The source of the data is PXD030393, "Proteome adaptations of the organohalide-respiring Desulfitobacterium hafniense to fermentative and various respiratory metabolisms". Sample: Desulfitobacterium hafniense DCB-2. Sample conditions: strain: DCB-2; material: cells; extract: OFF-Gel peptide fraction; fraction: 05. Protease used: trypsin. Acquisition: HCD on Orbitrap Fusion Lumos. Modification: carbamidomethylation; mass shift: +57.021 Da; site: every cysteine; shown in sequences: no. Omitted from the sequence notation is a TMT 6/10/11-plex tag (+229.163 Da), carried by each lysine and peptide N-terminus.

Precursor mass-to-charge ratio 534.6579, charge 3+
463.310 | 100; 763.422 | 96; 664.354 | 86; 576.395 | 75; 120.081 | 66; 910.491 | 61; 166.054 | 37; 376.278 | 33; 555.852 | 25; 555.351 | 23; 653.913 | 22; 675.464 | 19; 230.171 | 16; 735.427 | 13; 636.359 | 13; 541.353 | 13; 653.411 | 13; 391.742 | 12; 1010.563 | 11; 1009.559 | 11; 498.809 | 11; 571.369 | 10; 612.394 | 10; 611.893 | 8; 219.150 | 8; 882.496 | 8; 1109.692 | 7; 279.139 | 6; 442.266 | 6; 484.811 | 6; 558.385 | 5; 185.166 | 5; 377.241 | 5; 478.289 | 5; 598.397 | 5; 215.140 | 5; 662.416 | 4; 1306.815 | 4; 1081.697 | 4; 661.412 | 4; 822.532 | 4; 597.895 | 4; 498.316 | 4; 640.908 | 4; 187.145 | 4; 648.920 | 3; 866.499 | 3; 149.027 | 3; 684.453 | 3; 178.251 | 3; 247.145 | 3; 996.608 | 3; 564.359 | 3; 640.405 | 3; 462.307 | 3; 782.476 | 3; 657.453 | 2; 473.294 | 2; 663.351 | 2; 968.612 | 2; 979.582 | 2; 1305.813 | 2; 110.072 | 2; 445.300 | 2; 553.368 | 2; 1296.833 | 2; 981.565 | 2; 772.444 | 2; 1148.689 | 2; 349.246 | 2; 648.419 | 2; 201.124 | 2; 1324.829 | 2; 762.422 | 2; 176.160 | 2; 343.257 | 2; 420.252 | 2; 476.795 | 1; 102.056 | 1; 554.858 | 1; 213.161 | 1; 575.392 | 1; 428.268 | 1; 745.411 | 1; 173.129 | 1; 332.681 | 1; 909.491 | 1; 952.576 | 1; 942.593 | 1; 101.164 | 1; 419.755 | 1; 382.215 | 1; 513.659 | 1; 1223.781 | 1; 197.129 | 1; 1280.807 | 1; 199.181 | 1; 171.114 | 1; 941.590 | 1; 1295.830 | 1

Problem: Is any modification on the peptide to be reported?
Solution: Modified: yes (oxidation on M12).

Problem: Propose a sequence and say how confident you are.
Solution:
1. AIRPDTILITIM(ox) - 0.99

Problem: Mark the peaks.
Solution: 166.054 y1, 279.139 y2, 782.476 b5, 391.742 b5++, 442.266 b6++, 996.608 b7, 498.809 b7++, 1109.692 b8, 555.351 b8++, 611.893 b9++, 662.416 b10++, 102.056 y1-CH4SO, 215.140 y2-CH4SO, 553.368 b3-NH3, 866.499 b6-NH3, 979.582 b7-NH3, 1305.813 b10-H2O, 653.411 b10-H2O++, 968.612 a7, 1081.697 a8, 230.171 intact tag, 555.852 b8++ M+1, 612.394 b9++ M+1

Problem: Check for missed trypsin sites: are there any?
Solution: It has none.

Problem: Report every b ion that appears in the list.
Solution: b5, b6, b7, b8, b9 and b10.